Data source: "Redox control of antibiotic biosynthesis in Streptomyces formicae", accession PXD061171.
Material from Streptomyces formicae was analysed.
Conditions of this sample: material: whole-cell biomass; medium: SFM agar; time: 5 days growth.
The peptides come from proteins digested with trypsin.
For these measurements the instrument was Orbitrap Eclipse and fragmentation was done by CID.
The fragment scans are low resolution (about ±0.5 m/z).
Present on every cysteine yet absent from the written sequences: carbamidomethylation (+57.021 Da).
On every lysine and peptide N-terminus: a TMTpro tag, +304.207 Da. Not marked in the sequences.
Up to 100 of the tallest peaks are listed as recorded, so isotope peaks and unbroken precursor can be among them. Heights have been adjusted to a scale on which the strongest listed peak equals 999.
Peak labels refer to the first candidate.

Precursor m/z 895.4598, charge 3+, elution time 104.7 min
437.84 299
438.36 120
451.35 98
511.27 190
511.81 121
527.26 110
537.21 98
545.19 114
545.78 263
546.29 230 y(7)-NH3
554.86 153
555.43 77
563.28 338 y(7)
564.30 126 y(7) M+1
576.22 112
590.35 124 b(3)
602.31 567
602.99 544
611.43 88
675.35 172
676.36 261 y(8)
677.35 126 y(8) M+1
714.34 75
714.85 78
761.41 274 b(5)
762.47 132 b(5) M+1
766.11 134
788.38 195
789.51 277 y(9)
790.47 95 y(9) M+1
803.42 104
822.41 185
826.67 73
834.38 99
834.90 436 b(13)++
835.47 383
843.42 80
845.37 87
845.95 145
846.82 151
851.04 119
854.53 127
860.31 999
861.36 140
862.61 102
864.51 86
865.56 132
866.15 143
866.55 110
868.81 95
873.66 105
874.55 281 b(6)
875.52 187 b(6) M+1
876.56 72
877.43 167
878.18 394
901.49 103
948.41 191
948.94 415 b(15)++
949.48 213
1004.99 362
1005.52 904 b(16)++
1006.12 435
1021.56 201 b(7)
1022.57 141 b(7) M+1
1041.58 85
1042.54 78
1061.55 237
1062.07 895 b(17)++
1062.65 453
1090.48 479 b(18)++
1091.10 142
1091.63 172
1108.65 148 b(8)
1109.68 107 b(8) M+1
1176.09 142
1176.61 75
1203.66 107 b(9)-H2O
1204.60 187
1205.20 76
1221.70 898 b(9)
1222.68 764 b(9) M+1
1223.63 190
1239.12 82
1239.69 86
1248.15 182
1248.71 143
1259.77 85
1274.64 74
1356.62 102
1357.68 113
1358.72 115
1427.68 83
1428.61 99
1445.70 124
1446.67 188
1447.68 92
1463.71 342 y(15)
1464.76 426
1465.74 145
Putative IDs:
1. EGVGNLFSLPEGYEVILGNGGSTA: probable
Modifications: only the fixed ones; Calculated monoisotopic mass: 2683.3666 Da; Error: -3.3 ppm; Share of listed intensity explained: 39%; Cleavages seen: 11 of 23; Protein match: Phosphoserine aminotransferase (serC, A0A291QAX7); Cleavage: one end was not made by the enzyme